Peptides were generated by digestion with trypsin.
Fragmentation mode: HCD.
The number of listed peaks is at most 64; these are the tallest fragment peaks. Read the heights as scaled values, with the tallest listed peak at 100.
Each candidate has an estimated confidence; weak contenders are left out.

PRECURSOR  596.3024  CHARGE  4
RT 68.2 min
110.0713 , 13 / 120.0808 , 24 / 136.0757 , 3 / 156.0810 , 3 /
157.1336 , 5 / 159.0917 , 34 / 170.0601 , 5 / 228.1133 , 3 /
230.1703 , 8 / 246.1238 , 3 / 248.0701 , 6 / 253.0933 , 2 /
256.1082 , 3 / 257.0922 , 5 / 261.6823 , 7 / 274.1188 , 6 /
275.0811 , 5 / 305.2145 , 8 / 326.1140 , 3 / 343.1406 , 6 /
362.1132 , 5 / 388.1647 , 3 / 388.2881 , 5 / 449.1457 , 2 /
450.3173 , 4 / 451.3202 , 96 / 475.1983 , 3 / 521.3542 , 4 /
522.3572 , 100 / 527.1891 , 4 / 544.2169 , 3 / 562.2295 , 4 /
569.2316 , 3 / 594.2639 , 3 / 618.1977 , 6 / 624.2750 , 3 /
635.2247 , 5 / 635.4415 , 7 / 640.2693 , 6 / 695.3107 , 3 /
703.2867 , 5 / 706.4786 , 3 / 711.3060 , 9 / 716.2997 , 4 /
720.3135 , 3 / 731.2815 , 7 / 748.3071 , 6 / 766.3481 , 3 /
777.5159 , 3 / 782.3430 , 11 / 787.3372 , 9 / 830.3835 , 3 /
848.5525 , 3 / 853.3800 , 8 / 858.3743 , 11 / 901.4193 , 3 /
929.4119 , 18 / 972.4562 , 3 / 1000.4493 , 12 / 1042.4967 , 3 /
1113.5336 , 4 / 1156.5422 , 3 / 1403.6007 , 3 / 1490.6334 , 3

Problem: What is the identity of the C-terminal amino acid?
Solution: Lysine, symbol K.

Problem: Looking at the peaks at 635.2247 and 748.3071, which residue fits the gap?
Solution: Taking the difference yields 113.0824, in agreement with leucine or isoleucine (L/I), residue mass 113.0841.

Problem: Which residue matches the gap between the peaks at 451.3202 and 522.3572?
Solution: Observed 71.0370, residue mass 71.0371, matched to alanine (A).

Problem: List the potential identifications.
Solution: WSSC[+57.0215]NIFSTQDHAAAAIAK[+304.2071]
Probability: 99%

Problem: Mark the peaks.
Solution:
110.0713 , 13 imm(H) / 120.0808 , 24 imm(F) / 136.0757 , 3 n/a / 156.0810 , 3 n/a /
157.1336 , 5 n/a / 159.0917 , 34 imm(W) / 170.0601 , 5 n/a / 228.1133 , 3 n/a /
230.1703 , 8 n/a / 246.1238 , 3 a(2) / 248.0701 , 6 int SC[+57.0215] / 253.0933 , 2 int DH /
256.1082 , 3 b(2)-H2O / 257.0922 , 5 n/a / 261.6823 , 7 y(2)^2 / 274.1188 , 6 b(2) /
275.0811 , 5 int C[+57.0215]N / 305.2145 , 8 intact tag / 326.1140 , 3 n/a / 343.1406 , 6 b(3)-H2O /
362.1132 , 5 int SC[+57.0215]N / 388.1647 , 3 int C[+57.0215]NI / 388.2881 , 5 n/a / 449.1457 , 2 int SSC[+57.0215]N /
450.3173 , 4 n/a / 451.3202 , 96 y(1) / 475.1983 , 3 int SC[+57.0215]NI / 521.3542 , 4 n/a /
522.3572 , 100 y(2) / 527.1891 , 4 n/a / 544.2169 , 3 n/a / 562.2295 , 4 n/a /
569.2316 , 3 n/a / 594.2639 , 3 n/a / 618.1977 , 6 b(5)-NH3 / 624.2750 , 3 n/a /
635.2247 , 5 b(5) / 635.4415 , 7 y(3) / 640.2693 , 6 n/a / 695.3107 , 3 n/a /
703.2867 , 5 n/a / 706.4786 , 3 y(4) / 711.3060 , 9 n/a / 716.2997 , 4 n/a /
720.3135 , 3 a(6) / 731.2815 , 7 b(6)-NH3 / 748.3071 , 6 b(6) / 766.3481 , 3 n/a /
777.5159 , 3 y(5) / 782.3430 , 11 n/a / 787.3372 , 9 n/a / 830.3835 , 3 n/a /
848.5525 , 3 y(6) / 853.3800 , 8 n/a / 858.3743 , 11 n/a / 901.4193 , 3 n/a /
929.4119 , 18 n/a / 972.4562 , 3 n/a / 1000.4493 , 12 n/a / 1042.4967 , 3 n/a /
1113.5336 , 4 n/a / 1156.5422 , 3 n/a / 1403.6007 , 3 n/a / 1490.6334 , 3 n/a

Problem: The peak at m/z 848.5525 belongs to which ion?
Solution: m/z 848.5525 corresponds to y(6), i.e. the last 6 residues (AAAIAK), charge 1+.

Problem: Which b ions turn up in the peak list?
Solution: b2, b5 and b6.

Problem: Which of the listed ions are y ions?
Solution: y1, y2, y3, y4, y5 and y6.

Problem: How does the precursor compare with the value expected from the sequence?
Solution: The theoretical value, m/z 596.3012, yields a relative error of +1.9 ppm.